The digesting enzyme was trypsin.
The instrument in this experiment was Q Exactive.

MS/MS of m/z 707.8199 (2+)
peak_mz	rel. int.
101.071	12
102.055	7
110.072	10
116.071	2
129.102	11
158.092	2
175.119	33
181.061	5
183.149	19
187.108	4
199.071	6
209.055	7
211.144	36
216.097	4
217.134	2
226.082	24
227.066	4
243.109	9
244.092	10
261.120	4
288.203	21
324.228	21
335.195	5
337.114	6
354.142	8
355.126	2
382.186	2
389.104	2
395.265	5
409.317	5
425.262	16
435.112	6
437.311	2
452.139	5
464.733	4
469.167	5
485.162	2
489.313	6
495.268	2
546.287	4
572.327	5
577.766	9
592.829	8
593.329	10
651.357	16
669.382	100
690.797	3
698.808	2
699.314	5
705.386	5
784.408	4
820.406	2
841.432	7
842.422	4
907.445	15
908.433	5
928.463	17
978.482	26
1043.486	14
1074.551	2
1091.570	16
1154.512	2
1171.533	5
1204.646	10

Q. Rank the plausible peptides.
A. ENQDSGDPFHIR [near certain]

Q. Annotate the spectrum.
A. immonium Q at 101.071, a1+ at 102.055, immonium H at 110.072, y1-NH3+ at 158.092, y1+ at 175.119, a2+ at 216.097, b2-H2O+ at 226.082, b2-NH3+ at 227.066, internal NQ at 243.109, b2+ at 244.092, y2+ at 288.203, b3-H2O+ at 354.142, b3-NH3+ at 355.126, internal PFH at 382.186, y3+ at 425.262, y8++ at 464.733, b4-H2O+ at 469.167, internal PFHI at 495.268, y4+ at 572.327, y10-NH3++ at 577.766, y5+ at 669.382, p-H2O++ at 698.808, p-NH3++ at 699.314, y6+ at 784.408, y7+ at 841.432, y8+ at 928.463, y9+ at 1043.486, y10-NH3+ at 1154.512, y10+ at 1171.533

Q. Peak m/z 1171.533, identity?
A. m/z 1171.533 is due to y10+, that is, the last 10 residues (QDSGDPFHIR), charge 1+.